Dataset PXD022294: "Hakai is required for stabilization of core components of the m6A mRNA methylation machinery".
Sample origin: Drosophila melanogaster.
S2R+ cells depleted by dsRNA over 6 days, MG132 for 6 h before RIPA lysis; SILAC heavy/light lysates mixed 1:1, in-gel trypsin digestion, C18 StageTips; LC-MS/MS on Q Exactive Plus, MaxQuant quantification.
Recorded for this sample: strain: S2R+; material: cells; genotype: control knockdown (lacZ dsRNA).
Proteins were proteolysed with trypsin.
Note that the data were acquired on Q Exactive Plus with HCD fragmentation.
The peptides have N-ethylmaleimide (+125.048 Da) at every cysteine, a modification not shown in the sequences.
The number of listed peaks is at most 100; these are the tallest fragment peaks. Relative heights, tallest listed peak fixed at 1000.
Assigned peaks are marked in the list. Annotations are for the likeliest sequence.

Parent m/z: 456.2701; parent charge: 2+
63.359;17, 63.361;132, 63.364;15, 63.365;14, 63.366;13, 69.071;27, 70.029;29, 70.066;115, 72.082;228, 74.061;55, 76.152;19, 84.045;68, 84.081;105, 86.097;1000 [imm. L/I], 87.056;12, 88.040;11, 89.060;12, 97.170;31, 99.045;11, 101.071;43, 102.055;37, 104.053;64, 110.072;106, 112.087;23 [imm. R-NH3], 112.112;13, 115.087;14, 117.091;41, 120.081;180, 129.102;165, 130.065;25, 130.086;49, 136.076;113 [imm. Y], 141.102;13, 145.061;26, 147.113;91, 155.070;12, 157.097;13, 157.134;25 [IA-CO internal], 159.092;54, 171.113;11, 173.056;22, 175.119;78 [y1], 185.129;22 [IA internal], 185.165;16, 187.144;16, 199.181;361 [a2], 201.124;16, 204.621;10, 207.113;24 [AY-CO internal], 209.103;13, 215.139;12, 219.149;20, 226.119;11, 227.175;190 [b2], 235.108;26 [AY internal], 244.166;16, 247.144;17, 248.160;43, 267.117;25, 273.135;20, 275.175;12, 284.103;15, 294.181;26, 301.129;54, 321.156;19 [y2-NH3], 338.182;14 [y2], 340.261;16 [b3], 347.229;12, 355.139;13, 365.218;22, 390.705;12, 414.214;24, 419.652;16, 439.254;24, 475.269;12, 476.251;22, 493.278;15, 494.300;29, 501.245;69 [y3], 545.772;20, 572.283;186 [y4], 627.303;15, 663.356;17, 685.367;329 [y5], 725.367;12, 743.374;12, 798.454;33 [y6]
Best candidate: LLIAYYR, secure, 99%
Elemental formula: C45H70N10O10 | Monoisotopic mass: 910.5276 Da | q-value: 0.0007 | From protein: WASH complex subunit homolog 5 (Strump, Q9VUY8) | Organism: Drosophila melanogaster | Stretches of unproven order: none